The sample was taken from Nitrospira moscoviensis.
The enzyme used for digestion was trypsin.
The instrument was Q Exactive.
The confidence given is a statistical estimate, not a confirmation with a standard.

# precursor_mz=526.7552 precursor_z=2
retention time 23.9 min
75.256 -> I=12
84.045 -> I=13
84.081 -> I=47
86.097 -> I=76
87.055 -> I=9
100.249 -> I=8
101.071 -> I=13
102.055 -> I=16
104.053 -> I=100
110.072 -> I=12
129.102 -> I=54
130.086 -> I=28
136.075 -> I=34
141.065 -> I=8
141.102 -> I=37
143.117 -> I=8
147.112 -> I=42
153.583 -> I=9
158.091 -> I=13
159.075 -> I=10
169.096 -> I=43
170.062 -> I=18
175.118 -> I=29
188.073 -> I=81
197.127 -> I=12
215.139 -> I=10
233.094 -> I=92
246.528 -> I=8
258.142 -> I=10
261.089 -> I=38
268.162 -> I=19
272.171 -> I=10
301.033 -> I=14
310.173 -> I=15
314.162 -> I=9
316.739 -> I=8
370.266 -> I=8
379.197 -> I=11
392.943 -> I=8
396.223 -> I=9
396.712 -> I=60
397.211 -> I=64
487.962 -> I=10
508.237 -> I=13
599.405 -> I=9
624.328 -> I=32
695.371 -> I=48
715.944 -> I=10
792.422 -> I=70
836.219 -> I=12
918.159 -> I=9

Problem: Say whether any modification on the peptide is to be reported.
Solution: No, none to report.

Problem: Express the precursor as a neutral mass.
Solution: The m/z less the proton mass (1.00728), all multiplied by 2, is 1051.496 Da.

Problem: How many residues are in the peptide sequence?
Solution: Its length is 9 residues.

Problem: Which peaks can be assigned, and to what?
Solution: 147.112 (y(1)) | 310.173 (y(2)) | 397.211 (y(3)) | 624.328 (y(5)) | 695.371 (y(6)) | 792.422 (y(7)) | 396.712 (y(7)++) | 261.089 (b(2)) | 129.102 (y(1)-H2O) | 130.086 (y(1)-NH3) | 379.197 (y(3)-H2O) | 508.237 (y(4)-NH3) | 233.094 (a(2)) | 141.102 (int. PA-CO) | 169.096 (int. PA) | 268.162 (int. PAV) | 396.223 (int. PAVQ) | 84.045 (Imm-E-H2O) | 84.081 (Imm-K-NH3) | 101.071 (Imm-Q) | 102.055 (Imm-E) | 104.053 (Imm-M) | 136.075 (Imm-Y)

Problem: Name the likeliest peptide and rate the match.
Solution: MEPAVQSYK
Est. probability: 0.99
Other possibilities: none found

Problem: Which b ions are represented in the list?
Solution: b2.

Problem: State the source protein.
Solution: Uncharacterized protein (NITMOv2_4861, A0A0K2GK44), residues 214 to 222.

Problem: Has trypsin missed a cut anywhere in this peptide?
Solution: Zero.

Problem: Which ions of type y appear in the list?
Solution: y1, y2, y3, y5, y6 and y7.